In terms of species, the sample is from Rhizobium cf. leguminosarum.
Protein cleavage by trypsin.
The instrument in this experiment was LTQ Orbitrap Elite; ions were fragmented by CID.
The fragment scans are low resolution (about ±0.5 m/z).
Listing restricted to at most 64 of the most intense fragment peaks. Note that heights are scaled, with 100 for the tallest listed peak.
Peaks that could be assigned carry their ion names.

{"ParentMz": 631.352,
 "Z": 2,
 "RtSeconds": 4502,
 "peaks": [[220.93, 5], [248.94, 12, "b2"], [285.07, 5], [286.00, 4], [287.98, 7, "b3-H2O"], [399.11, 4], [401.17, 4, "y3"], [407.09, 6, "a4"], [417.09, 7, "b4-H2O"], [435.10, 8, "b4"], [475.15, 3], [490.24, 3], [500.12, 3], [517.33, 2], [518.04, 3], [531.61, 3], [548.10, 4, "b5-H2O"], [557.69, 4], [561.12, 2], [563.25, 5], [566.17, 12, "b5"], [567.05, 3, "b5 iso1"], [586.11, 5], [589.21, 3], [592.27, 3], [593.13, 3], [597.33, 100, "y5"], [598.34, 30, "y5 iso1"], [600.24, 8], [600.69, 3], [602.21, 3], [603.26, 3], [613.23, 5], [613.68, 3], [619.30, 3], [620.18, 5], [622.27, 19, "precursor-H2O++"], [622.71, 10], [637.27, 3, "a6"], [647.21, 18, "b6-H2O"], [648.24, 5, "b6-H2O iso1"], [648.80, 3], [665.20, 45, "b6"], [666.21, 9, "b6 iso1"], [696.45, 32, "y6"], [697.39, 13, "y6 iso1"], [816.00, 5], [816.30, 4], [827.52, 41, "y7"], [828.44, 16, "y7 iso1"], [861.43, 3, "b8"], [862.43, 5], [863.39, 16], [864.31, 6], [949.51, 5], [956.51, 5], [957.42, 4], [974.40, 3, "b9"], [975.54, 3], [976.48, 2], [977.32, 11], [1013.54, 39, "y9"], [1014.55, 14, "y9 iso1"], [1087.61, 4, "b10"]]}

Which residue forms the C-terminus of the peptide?
Residue: arginine (R).

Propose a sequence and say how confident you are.
FTGEMVPVIIR
Estimated probability: 99%

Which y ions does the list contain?
y3, y5, y6, y7 and y9.